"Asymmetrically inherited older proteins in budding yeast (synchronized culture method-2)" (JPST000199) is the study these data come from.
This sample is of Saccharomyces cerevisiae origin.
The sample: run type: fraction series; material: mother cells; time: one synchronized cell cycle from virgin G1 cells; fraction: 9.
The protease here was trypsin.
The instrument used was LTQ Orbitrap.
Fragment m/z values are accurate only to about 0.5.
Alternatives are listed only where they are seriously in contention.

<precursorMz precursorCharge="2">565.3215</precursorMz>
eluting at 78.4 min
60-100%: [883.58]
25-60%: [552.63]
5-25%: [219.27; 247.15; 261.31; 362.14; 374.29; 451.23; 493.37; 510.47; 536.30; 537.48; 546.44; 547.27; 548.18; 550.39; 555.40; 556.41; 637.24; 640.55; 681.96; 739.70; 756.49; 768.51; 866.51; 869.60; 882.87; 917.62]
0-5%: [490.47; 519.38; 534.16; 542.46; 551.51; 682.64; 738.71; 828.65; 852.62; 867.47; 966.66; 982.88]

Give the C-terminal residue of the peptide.
Lysine, i.e. K.

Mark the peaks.
493.37 is y4+ | 640.55 is y5+ | 768.51 is y6+ | 883.58 is y7+ | 247.15 is b2+ | 362.14 is b3+ | 637.24 is b5+ | 866.51 is y7-NH3+ | 219.27 is a2+ | 556.41 is p-H2O++ | 867.47 is y7-NH3+ iso1

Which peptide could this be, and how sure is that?
FVDQFLINK(+6) (0.99)

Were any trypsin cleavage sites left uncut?
None.